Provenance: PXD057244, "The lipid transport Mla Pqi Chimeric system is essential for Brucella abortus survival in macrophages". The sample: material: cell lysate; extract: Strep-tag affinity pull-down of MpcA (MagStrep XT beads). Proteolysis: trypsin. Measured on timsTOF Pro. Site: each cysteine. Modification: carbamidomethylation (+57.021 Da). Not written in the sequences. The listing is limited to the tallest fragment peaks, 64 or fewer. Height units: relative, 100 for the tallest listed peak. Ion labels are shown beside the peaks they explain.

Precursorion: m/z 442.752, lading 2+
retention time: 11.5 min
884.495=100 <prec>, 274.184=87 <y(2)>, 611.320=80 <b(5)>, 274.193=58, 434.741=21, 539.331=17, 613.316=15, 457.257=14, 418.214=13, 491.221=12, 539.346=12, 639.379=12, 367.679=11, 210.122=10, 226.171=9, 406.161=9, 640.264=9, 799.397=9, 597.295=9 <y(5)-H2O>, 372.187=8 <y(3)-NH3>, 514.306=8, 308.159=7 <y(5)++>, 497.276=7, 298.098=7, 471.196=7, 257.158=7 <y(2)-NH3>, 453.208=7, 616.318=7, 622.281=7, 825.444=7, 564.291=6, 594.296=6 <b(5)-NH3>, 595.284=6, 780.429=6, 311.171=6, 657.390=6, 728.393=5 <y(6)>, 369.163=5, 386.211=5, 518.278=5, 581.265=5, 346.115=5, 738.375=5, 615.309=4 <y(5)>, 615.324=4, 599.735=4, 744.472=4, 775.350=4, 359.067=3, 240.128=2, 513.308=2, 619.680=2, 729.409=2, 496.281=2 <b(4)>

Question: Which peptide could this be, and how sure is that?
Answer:
1. RIPEDVR | 95%

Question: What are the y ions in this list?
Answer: y2, y5 and y6.

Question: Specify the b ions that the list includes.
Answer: b4 and b5.